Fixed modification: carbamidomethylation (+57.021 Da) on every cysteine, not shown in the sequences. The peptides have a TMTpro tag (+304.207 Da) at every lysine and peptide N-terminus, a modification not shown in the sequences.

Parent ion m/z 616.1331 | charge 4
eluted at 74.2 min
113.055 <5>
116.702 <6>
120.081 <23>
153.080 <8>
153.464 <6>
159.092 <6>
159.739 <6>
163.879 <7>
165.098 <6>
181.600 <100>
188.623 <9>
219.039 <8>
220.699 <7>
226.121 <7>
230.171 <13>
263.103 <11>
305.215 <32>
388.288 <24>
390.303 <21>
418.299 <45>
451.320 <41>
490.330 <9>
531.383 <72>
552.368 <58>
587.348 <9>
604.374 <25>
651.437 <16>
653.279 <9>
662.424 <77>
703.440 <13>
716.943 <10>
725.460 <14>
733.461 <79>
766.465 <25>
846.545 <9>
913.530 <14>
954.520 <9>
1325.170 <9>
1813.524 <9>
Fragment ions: 451.320: y1, 552.368: y2, 651.437: y3, 766.465: y4, 913.530: y5, 418.299: b1, 531.383: b2, 662.424: b3, 733.461: b4, 846.545: b5, 725.460: b8²⁺, 716.943: b8-NH3²⁺, 390.303: a1, 263.103: int. FD, 490.330: int. GK, 604.374: int. NGK, 703.440: int. NGKV, 120.081: F immonium, 305.215: intact tag
Assignment: ILMAINGKVFDVTK (99%)
Precursor error: +3.0 ppm
Bond coverage: 11 of 13
Protein match: Membrane-associated progesterone receptor component 1 (Pgrmc1, O55022)
Taxon: Mus musculus
Stretches of unproven order: N6-K8

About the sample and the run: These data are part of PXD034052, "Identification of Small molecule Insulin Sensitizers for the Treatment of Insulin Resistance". The specimen is from Mus musculus. Sample conditions: multiplex: pooled TMTpro-16plex channels of mixed experimental conditions. Peptides were generated by digestion with trypsin. The instrument was Orbitrap Eclipse, and the fragmentation method was HCD.